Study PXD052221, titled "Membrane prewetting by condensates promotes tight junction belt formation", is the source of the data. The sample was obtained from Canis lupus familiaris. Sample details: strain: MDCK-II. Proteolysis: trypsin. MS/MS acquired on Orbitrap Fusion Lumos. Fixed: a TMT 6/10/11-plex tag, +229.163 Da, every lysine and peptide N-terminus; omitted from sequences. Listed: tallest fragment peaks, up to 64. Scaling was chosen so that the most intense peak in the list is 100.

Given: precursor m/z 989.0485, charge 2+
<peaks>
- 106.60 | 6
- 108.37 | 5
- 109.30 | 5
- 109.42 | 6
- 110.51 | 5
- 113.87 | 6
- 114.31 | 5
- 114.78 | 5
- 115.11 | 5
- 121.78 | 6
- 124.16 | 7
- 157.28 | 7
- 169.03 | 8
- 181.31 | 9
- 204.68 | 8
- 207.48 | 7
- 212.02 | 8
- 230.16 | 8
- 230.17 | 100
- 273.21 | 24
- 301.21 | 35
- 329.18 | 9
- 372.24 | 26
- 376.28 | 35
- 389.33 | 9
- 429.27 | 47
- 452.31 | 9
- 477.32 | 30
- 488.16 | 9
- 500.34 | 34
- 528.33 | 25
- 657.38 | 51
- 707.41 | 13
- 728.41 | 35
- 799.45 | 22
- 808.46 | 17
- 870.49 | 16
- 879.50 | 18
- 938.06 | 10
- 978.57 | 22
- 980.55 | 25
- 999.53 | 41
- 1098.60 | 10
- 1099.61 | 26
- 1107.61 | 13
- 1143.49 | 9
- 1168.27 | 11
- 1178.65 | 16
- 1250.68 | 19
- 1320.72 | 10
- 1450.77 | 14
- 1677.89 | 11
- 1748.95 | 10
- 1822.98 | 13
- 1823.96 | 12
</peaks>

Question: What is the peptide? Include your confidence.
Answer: AAGVEAAAEVATTETK
Confidence in the match: confident
Not ruled out: nothing close

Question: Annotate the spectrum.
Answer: tag ion 230.17 | b5+ 657.38 | b3+ 429.27 | b9+ 999.53 | y1+ 376.28 | b6+ 728.41 | b1+ 301.21 | a4+ 500.34 | y2+ 477.32 | b2+ 372.24 | b4+ 528.33 | a1+ 273.21 | b7+ 799.45 | y7+ 978.57 | y6+ 879.50 | y5+ 808.46 | y9+ 1178.65 | b8+ 870.49 | y8+ 1107.61 | y4+ 707.41 | b10+ 1098.60 | y11+ 1320.72

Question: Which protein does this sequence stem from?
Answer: Heterogeneous nuclear ribonucleoprotein M (HNRNPM, A0A8C0NIT9), residues 54 to 69.

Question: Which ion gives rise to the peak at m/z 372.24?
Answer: It is b2+ at m/z 372.24: the first 2 residues (AA), charge 1+.

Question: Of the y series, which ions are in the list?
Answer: y1, y2, y4, y5, y6, y7, y8, y9 and y11.

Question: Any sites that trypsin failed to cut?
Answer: No.